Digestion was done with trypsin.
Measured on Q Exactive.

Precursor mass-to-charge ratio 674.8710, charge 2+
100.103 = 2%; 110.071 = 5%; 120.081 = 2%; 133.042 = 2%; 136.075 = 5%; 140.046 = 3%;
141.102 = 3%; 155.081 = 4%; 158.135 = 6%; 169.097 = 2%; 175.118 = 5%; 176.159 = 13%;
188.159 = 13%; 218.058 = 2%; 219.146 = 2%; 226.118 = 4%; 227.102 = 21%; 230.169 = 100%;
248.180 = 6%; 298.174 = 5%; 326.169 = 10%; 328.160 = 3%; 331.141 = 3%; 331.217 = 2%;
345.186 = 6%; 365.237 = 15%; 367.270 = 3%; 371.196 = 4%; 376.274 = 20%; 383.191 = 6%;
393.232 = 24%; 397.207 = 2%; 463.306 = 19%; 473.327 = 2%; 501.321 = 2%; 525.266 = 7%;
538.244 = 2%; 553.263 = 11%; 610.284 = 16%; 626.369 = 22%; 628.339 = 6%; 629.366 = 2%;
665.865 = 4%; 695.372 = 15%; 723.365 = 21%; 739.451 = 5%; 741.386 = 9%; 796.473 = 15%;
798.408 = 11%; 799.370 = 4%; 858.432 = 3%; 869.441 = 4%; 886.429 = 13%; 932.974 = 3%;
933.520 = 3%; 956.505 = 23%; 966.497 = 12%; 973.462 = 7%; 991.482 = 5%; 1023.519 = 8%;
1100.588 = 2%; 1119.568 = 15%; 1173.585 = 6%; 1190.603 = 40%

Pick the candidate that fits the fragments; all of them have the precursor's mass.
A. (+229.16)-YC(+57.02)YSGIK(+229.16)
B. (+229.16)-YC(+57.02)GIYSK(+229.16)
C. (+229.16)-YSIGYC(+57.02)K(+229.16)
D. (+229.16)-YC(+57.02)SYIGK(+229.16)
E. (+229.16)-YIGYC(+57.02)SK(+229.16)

B, i.e. (+229.16)-YC(+57.02)GIYSK(+229.16). Match counts for b and y ions: 6 for A, 12 for B, 4 for C, 6 for D and 6 for E.

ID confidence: secure
Fragment ions: {"imm. C(cam)": 133.042, "imm. Y": 136.075, "tag ion": 230.169, "int. C(+57.02)GI": 331.141, "a1": 365.237, "y1": 376.274, "b1": 393.232, "y2": 463.306, "a2": 525.266, "b2": 553.263, "b3": 610.284, "y3": 626.369, "precursor-H2O^2": 665.865, "a4": 695.372, "b4": 723.365, "y4": 739.451, "y5": 796.473, "a5": 858.432, "b5": 886.429, "y6": 956.505, "b6": 973.462}